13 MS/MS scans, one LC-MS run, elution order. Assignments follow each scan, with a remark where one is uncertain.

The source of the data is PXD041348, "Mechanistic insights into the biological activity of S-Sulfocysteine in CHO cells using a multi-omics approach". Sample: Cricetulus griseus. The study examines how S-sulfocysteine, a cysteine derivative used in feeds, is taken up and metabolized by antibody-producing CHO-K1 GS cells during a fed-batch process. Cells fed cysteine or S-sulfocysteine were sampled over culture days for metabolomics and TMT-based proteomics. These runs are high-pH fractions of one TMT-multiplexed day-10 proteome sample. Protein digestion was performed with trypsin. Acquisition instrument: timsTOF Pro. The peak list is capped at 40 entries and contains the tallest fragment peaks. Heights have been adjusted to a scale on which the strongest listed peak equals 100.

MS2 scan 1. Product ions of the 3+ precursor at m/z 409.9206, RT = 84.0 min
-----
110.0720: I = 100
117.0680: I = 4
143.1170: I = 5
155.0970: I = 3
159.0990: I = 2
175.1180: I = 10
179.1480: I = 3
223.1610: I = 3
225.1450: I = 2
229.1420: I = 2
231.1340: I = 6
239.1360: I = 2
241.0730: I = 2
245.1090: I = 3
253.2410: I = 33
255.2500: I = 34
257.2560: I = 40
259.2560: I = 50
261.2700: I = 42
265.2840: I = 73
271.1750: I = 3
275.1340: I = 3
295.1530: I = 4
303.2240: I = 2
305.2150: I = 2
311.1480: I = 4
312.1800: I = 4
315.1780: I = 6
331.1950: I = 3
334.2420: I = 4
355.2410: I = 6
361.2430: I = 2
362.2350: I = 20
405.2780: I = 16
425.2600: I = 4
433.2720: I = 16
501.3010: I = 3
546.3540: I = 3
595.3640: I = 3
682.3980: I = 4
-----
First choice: [TMTpro]-GALSGLLHR
Assignment confidence: 0.99
Competing matches: none
PTMs: a TMTpro tag on the N-terminus; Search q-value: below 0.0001; Order not shown by the fragments: G5-L6
Identified fragments: y1+ (175.1180), y2+ (312.1800), y3+ (425.2600), y5+ (595.3640), y6+ (682.3980), b1+ (362.2350), b2+ (433.2720), b3+ (546.3540), y2-NH3+ (295.1530), a1+ (334.2420), a2+ (405.2780), Imm-H (110.0720), tag ion (305.2150)

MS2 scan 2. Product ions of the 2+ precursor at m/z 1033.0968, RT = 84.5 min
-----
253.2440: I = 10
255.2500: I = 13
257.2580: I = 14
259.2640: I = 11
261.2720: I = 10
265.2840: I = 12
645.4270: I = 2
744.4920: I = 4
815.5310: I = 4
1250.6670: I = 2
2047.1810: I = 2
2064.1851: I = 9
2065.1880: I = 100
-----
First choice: [TMTpro]-QVLVAPGNAGTASSGK[TMTpro]
Assignment confidence: 0.60
Competing matches: none
Identified fragments: y11+ (1250.6670), b3+ (645.4270), b4+ (744.4920), b5+ (815.5310), prec+ (2065.1880)

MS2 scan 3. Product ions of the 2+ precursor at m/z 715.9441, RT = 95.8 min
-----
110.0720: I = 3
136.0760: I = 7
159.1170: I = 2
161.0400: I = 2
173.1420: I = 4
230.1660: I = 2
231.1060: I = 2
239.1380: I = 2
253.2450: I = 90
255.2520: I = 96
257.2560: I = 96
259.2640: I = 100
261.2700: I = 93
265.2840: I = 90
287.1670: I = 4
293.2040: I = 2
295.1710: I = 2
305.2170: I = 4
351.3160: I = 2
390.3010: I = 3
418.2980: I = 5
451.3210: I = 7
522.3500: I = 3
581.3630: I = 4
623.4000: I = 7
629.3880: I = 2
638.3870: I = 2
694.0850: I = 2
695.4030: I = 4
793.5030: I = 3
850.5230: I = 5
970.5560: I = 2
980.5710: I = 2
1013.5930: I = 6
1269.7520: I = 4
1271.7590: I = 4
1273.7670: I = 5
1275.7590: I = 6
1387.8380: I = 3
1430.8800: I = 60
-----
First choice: [TMTpro]-IYGGLTAK[TMTpro]
Assignment confidence: 0.90
Competing matches: none
PTMs: a TMTpro tag on the N-terminus and a TMTpro tag on K8; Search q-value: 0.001; Order not shown by the fragments: none
Identified fragments: y1+ (451.3210), y2+ (522.3500), y3+ (623.4000), y5+ (793.5030), y6+ (850.5230), y7+ (1013.5930), b1+ (418.2980), b2+ (581.3630), b3+ (638.3870), b4+ (695.4030), b7+ (980.5710), a1+ (390.3010), prec+ (1430.8800), Imm-Y (136.0760)

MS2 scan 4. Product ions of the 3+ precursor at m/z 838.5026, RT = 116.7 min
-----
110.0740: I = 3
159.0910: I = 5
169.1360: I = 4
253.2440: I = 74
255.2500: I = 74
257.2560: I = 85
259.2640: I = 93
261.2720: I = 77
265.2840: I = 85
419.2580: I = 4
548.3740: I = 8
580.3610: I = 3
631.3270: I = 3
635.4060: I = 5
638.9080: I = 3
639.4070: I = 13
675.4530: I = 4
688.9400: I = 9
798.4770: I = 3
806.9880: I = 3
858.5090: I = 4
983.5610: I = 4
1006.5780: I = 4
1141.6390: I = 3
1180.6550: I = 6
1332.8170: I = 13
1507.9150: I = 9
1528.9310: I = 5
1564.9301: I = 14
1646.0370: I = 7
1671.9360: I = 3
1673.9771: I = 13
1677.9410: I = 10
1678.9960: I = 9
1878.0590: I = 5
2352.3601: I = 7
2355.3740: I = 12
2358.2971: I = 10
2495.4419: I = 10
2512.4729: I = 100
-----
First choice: [TMTpro]-K[TMTpro]GLELQVMGLQQEK[TMTpro]
Assignment confidence: 0.85
Competing matches: none
PTMs: a TMTpro tag on the N-terminus, a TMTpro tag on K1 and a TMTpro tag on K14; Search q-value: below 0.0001; Order not shown by the fragments: K1-Q6, L10-Q12, E13-K14
Identified fragments: y2+ (580.3610), y6+ (1006.5780), b6++ (639.4070), b7++ (688.9400), b8+ (1507.9150), b9+ (1564.9301)

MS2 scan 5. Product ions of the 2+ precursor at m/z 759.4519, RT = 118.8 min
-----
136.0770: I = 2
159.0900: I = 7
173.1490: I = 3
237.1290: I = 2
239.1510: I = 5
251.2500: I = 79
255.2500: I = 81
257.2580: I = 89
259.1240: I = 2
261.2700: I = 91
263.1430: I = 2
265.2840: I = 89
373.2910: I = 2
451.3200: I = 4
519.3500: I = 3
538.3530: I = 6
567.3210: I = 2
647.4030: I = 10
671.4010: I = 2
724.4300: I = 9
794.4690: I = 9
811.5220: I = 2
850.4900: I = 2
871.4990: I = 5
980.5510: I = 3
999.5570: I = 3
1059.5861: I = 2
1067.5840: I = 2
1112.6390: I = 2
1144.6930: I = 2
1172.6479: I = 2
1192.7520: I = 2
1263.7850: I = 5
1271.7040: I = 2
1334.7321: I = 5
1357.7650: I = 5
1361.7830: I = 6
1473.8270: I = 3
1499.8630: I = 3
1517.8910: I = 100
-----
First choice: [TMTpro]-TLQFWSK[TMTpro]
Assignment confidence: 0.90
Competing matches: none
PTMs: a TMTpro tag on the N-terminus and a TMTpro tag on K7; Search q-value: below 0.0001; Order not shown by the fragments: none
Identified fragments: y1+ (451.3200), y2+ (538.3530), y3+ (724.4300), y4+ (871.4990), y5+ (999.5570), y6+ (1112.6390), b2+ (519.3500), b3+ (647.4030), b4+ (794.4690), b5+ (980.5510), b6+ (1067.5840), prec+ (1517.8910), Imm-W (159.0900)

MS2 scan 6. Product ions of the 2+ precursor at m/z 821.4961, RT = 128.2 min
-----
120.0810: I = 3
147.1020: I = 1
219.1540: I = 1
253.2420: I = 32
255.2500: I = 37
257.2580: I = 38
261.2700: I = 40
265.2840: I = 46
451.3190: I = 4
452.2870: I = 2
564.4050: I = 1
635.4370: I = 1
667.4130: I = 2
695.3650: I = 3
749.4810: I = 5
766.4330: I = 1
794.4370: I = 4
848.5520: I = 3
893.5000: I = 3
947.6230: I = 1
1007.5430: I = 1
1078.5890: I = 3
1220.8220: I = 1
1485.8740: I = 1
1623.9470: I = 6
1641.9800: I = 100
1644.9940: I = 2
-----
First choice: [TMTpro]-FNEVVNALK[TMTpro]
Assignment confidence: 0.90
Competing matches: none
PTMs: a TMTpro tag on the N-terminus and a TMTpro tag on K9; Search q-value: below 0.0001; Order not shown by the fragments: N2-E3
Identified fragments: y1+ (451.3190), y2+ (564.4050), y3+ (635.4370), y4+ (749.4810), y5+ (848.5520), y6+ (947.6230), b1+ (452.2870), b3+ (695.3650), b4+ (794.4370), b5+ (893.5000), b6+ (1007.5430), b7+ (1078.5890), prec+ (1641.9800), Imm-F (120.0810)

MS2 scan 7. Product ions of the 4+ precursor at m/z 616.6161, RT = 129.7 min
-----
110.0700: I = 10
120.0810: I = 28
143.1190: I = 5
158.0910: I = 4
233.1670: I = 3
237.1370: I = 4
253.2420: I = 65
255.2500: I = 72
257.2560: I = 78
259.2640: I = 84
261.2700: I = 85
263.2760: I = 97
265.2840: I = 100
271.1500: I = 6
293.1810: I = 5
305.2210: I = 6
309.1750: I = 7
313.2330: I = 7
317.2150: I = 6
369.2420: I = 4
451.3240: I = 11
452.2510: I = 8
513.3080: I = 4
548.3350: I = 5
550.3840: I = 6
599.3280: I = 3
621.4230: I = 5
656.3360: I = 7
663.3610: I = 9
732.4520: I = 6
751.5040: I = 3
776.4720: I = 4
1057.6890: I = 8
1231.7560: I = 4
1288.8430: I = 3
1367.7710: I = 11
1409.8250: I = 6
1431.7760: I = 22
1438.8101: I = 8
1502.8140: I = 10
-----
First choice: [TMTpro]-M[Oxidation]FGIDK[TMTpro]DAIVQAVK[TMTpro]
Assignment confidence: 0.90
Competing matches: none
PTMs: a TMTpro tag on the N-terminus, oxidation on M1, a TMTpro tag on K6 and a TMTpro tag on K14; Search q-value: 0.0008; Order not shown by the fragments: I4-D7, I9-Q11
Identified fragments: y1+ (451.3240), y2+ (550.3840), y3+ (621.4230), b1+ (452.2510), b2+ (599.3280), b3+ (656.3360), b7+ (1431.7760), b8+ (1502.8140), y4-NH3+ (732.4520), b7-CH4SO+ (1367.7710), b8-CH4SO+ (1438.8101), Imm-F (120.0810)

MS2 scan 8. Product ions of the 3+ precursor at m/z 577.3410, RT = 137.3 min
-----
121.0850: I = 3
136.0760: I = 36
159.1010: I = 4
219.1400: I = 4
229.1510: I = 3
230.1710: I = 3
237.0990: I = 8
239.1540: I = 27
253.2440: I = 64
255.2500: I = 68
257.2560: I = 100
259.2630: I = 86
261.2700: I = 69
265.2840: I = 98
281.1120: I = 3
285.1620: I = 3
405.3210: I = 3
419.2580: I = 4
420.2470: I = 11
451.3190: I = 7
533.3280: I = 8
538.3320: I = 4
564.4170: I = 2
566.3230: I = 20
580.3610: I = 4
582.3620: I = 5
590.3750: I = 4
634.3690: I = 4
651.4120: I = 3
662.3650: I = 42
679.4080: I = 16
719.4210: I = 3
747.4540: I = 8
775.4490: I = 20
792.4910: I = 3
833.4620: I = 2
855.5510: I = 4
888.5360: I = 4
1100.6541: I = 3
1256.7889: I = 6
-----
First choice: [TMTpro]-NFILAADVMK[TMTpro]
Assignment confidence: 0.90
Competing matches: none
PTMs: a TMTpro tag on the N-terminus and a TMTpro tag on K10; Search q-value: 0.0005; Order not shown by the fragments: A5-V8
Identified fragments: y1+ (451.3190), y2+ (582.3620), b1+ (419.2580), b2+ (566.3230), b3+ (679.4080), b4+ (792.4910), a2+ (538.3320), a3+ (651.4120)

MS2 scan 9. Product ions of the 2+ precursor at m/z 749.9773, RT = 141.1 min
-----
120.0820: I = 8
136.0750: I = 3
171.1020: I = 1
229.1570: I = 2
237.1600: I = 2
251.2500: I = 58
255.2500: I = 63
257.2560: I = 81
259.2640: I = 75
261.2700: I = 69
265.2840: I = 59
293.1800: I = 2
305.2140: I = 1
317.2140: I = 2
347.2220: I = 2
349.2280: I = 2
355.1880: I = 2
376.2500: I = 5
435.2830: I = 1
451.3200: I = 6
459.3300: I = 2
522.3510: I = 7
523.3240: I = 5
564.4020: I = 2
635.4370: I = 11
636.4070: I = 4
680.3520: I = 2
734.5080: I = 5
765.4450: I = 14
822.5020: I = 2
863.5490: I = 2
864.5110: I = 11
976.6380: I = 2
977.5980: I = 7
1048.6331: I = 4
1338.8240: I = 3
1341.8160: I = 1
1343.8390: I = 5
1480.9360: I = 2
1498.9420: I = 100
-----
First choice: [TMTpro]-AFLEVLAK[TMTpro]
Assignment confidence: 0.90
Competing matches: none
PTMs: a TMTpro tag on the N-terminus and a TMTpro tag on K8; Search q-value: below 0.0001; Order not shown by the fragments: none
Identified fragments: y1+ (451.3200), y2+ (522.3510), y3+ (635.4370), y4+ (734.5080), y5+ (863.5490), y6+ (976.6380), b1+ (376.2500), b2+ (523.3240), b3+ (636.4070), b4+ (765.4450), b5+ (864.5110), b6+ (977.5980), b7+ (1048.6331), prec+ (1498.9420), Imm-F (120.0820), tag ion (305.2140)

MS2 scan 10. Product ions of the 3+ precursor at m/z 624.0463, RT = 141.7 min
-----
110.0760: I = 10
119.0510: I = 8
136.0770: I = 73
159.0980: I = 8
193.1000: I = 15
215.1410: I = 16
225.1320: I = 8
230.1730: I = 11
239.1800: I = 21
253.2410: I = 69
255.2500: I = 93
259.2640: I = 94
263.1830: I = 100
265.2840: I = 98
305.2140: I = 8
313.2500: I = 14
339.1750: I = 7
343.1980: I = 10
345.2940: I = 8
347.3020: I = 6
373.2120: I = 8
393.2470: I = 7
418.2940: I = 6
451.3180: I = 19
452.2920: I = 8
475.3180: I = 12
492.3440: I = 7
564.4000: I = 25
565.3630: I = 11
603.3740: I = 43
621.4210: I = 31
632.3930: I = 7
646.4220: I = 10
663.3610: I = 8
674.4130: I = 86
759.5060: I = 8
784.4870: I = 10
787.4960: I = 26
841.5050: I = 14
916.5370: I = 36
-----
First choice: [TMTpro]-LGQALELGYGLK[TMTpro]
Assignment confidence: 0.99
Competing matches: none
PTMs: a TMTpro tag on the N-terminus and a TMTpro tag on K12; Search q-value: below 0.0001; Order not shown by the fragments: none
Identified fragments: y1+ (451.3180), y2+ (564.4000), y3+ (621.4210), y4+ (784.4870), y5+ (841.5050), b1+ (418.2940), b2+ (475.3180), b3+ (603.3740), b4+ (674.4130), b5+ (787.4960), b6+ (916.5370), Imm-Y (136.0770), tag ion (305.2140)

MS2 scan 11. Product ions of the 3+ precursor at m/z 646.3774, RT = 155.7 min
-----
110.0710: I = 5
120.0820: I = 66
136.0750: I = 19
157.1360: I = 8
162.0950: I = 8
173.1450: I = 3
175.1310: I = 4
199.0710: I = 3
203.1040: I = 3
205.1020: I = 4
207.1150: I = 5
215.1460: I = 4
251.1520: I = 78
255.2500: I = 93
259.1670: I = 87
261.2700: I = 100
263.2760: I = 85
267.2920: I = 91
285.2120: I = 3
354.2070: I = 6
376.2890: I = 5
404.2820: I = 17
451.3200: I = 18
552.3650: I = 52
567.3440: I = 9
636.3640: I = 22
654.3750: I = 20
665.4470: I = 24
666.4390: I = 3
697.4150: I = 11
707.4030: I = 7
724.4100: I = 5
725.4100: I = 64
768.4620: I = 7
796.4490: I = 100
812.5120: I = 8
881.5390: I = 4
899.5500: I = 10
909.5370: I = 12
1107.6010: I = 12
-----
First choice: [TMTpro]-VYSAALESFLTK[TMTpro]
Assignment confidence: 0.99
Competing matches: none
PTMs: a TMTpro tag on the N-terminus and a TMTpro tag on K12; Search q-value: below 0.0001; Order not shown by the fragments: none
Identified fragments: y1+ (451.3200), y2+ (552.3650), y3+ (665.4470), y4+ (812.5120), y5+ (899.5500), b1+ (404.2820), b2+ (567.3440), b3+ (654.3750), b4+ (725.4100), b5+ (796.4490), b6+ (909.5370), y5-H2O+ (881.5390), b3-H2O+ (636.3640), b4-H2O+ (707.4030), b8-H2O+ (1107.6010), a1+ (376.2890), a4+ (697.4150), Imm-F (120.0820), Imm-Y (136.0750)

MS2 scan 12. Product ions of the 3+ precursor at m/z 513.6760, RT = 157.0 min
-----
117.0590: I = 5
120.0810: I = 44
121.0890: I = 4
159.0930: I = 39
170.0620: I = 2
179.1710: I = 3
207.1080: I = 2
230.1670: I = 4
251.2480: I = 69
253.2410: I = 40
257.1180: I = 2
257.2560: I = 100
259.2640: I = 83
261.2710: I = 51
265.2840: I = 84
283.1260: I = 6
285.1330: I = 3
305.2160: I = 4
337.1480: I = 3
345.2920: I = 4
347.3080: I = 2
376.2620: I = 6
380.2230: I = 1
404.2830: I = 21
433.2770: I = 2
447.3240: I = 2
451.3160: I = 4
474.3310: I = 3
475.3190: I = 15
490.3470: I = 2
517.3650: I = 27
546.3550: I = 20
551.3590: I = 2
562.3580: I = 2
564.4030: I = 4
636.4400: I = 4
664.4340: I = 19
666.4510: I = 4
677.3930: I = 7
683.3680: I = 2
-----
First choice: [TMTpro]-VLFPLLTK[TMTpro]
Assignment confidence: 0.85
Competing matches: none
PTMs: a TMTpro tag on the N-terminus and a TMTpro tag on K8; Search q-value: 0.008; Order not shown by the fragments: P4-T7
Identified fragments: y1+ (451.3160), b1+ (404.2830), b2+ (517.3650), b3+ (664.4340), a3+ (636.4400), Imm-F (120.0810), tag ion (305.2160)

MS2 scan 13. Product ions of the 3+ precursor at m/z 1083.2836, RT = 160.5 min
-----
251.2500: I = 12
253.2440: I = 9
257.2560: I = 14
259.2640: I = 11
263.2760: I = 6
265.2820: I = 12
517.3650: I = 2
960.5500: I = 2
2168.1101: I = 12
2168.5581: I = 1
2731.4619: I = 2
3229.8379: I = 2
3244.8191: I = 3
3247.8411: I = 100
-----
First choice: [TMTpro]-LVPNMTPEVVSEQVSSYLSK[TMTpro]K[TMTpro]
Assignment confidence: 0.60
Competing matches: none
Identified fragments: y19+ (2731.4619), b2+ (517.3650), b6+ (960.5500), prec+ (3247.8411)